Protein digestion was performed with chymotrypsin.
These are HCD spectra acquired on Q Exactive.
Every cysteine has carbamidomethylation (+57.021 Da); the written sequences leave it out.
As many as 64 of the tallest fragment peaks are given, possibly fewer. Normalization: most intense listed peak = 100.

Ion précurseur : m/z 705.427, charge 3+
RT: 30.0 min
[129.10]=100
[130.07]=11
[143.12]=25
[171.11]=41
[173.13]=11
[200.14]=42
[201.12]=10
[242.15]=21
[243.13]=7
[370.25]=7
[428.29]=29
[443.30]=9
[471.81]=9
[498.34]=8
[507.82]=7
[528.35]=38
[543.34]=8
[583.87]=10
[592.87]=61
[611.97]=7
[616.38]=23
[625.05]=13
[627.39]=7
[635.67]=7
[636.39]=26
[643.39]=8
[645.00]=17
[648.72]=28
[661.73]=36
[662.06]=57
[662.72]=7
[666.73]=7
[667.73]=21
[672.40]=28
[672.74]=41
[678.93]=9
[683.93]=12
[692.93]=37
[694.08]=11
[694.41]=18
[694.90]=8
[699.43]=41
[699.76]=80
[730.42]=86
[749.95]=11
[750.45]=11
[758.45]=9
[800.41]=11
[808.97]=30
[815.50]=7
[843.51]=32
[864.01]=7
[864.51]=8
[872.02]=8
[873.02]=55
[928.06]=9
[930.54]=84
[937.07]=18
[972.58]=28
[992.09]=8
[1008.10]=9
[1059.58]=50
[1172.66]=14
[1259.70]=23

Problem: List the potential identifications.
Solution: VAAKKTKKSLESINSRLQL
Conf.: 99%
Could also be: n/a

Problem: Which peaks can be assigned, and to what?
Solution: [(616.38, "y5"), (730.42, "y6"), (843.51, "y7"), (930.54, "y8"), (1059.58, "y9"), (1172.66, "y10"), (1259.70, "y11"), (758.45, "y13^2+"), (808.97, "y14^2+"), (873.02, "y15^2+"), (937.07, "y16^2+"), (625.05, "y16^3+"), (972.58, "y17^2+"), (648.72, "y17^3+"), (1008.10, "y18^2+"), (672.40, "y18^3+"), (171.11, "b2"), (242.15, "b3"), (370.25, "b4"), (498.34, "b5"), (428.29, "b8^2+"), (471.81, "b9^2+"), (528.35, "b10^2+"), (592.87, "b11^2+"), (636.39, "b12^2+"), (692.93, "b13^2+"), (749.95, "b14^2+"), (928.06, "b17^2+"), (992.09, "b18^2+"), (243.13, "y2-17"), (864.01, "y15-18^2+"), (864.51, "y15-17^2+"), (583.87, "b11-18^2+"), (627.39, "b12-18^2+"), (683.93, "b13-18^2+"), (143.12, "a2"), (699.43, "precursor-18^3+"), (699.76, "precursor-17^3+"), (173.13, "internal SL-28"), (200.14, "internal AK"), (201.12, "internal SL"), (672.74, "y18^3+ isotope"), (750.45, "b14^2+ isotope")]